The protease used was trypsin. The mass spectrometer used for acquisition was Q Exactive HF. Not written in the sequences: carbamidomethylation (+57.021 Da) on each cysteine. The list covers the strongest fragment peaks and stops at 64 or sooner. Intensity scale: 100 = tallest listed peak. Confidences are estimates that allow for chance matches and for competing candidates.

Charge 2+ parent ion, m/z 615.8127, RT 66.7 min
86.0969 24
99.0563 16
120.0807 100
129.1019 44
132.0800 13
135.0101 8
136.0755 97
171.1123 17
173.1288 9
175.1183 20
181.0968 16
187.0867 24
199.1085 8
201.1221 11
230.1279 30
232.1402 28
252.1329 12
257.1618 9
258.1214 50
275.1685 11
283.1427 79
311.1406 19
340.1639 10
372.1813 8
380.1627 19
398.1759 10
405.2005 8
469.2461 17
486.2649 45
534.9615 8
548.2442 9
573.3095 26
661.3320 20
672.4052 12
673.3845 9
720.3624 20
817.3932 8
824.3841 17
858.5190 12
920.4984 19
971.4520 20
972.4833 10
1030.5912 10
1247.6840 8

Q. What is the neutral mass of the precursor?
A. 1229.611 Da, i.e. (m/z − 1.00728) × 2.

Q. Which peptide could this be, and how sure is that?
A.
1) FYSLFSPNQK | 99%

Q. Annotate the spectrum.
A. y2+ at 275.17, y4+ at 486.26, y5+ at 573.31, y6+ at 720.36, y8+ at 920.50, b2+ at 311.14, b3+ at 398.18, y1-H2O+ at 129.10, y2-H2O+ at 257.16, y3-NH3+ at 372.18, y4-NH3+ at 469.25, b3-H2O+ at 380.16, b7-H2O+ at 824.38, a2+ at 283.14, internal PNQ at 340.16, immonium L/I at 86.10, immonium F at 120.08, immonium Y at 136.08

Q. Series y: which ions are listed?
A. y2, y4, y5, y6 and y8.

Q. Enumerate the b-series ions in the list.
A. b2 and b3.

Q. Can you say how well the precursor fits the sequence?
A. Error +2.3 ppm vs. calculated m/z 615.8113.

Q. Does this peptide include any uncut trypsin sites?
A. Missed sites: 0.